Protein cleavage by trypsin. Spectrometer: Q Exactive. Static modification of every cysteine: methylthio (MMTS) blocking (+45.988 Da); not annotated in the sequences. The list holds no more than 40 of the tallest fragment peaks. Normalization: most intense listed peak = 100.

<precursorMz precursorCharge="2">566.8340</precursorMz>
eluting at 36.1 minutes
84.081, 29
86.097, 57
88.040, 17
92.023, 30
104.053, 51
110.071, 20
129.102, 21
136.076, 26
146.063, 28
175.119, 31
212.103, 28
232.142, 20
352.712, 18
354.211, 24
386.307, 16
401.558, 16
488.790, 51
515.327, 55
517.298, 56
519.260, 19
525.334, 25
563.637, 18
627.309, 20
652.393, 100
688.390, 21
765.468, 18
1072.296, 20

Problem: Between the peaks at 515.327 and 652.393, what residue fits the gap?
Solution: The gap is 137.066, which matches histidine (H), residue mass 137.059.

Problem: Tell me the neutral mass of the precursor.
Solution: 1131.653 Da, the result of (m/z minus 1.00728) times 2.

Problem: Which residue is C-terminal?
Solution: Arginine, symbol R.

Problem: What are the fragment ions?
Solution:
mz,ion
652.393,y6
86.097,immonium L/I
517.298,y10 2+
515.327,y5
488.790,y9 2+
175.119,y1
212.103,internal-PN
129.102,a2
110.071,immonium H
232.142,y2
765.468,y7

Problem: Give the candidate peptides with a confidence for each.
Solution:
- VGPNLHGLIGR (99%)

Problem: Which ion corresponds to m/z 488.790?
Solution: m/z 488.790 is labelled y9 2+, which refers to the last 9 residues (PNLHGLIGR), charge 2+.

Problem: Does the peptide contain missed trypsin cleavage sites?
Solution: Missed cleavages: none.

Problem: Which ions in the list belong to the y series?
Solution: y1, y2, y5, y6, y7, y9 and y10.